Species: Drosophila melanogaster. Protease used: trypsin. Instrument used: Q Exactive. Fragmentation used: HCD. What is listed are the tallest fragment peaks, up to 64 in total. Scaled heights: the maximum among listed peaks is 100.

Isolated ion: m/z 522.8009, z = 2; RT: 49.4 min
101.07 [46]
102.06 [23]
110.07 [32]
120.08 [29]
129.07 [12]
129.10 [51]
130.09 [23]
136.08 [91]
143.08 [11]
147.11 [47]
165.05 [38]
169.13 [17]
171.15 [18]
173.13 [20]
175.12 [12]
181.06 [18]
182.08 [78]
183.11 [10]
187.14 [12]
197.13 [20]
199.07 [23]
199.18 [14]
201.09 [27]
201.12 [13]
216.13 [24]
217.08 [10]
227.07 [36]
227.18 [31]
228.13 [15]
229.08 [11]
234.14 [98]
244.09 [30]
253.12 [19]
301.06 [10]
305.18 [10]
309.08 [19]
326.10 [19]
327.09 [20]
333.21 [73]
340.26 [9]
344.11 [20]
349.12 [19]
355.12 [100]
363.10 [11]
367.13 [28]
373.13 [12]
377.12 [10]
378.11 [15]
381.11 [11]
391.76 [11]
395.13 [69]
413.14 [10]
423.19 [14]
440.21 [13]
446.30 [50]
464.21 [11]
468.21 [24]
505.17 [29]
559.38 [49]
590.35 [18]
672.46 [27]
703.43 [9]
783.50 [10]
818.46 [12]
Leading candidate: EDQLLIVSK
Certainty: near certain
Precursor mass error: +0.9 ppm | Intensity explained: 43% | Backbone bonds with an ion: 6 of 8
Assigned peaks: 147.11 = y1 | 234.14 = y2 | 333.21 = y3 | 446.30 = y4 | 559.38 = y5 | 672.46 = y6 | 373.13 = b3 | 129.10 = y1-H2O | 130.09 = y1-NH3 | 216.13 = y2-H2O | 783.50 = y7-NH3 | 391.76 = y7-H2O(2+) | 227.07 = b2-H2O | 355.12 = b3-H2O | 468.21 = b4-H2O | 102.06 = a1 | 217.08 = a2 | 340.26 = int(LLI) | 101.07 = imm(Q)